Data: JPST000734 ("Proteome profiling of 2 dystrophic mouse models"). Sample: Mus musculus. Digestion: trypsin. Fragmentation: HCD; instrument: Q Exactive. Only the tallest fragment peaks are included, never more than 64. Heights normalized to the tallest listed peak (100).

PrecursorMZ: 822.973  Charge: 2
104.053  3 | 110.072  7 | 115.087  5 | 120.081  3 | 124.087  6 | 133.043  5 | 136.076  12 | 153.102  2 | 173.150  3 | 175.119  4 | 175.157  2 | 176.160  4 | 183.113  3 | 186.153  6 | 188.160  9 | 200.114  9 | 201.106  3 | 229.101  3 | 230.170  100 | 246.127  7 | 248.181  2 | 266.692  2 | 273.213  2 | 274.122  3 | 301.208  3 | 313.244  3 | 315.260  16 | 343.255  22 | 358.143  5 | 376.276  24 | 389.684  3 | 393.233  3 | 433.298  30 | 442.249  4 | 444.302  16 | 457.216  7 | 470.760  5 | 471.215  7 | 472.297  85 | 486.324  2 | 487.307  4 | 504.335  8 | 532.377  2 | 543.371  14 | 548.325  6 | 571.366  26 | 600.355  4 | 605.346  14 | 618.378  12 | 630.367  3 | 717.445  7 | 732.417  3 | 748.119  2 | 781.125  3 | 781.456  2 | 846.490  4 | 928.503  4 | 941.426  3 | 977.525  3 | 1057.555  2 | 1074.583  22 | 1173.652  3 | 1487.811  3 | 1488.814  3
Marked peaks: {"376.276": "y1 +K[+229.1629]", "504.335": "y2 +Q", "618.378": "y3 +N", "717.445": "y4 +V", "846.490": "y5 +E", "977.525": "y6 +M", "1074.583": "y7 +P", "1173.652": "y8 +V", "343.255": "b1 +[+229.1629]-L", "472.297": "b2 +E", "571.366": "b3 +V", "928.503": "b6 +PME", "486.324": "y2-18", "487.307": "y2-17", "1057.555": "y7-17", "781.456": "b5-18", "315.260": "a1", "444.302": "a2", "543.371": "a3", "201.106": "int. PM-28", "229.101": "int. PM", "358.143": "int. PME", "104.053": "immonium M", "230.170": "whole tag"}
Peptide call: [+229.1629]-LEVPMEVNQK[+229.1629]
Assignment confidence: 99%
Elemental formula: C67[13C]8H127N15[15N]2O21S
Calculated monoisotopic mass: 1643.9322 Da
Matched intensity: 65%
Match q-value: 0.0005
Source protein: Basal cell adhesion molecule (Bcam, Q9R069)
Location: 185-194
Species: Mus musculus
Measured neutral mass: 1643.931 Da
Order not shown by the fragments: none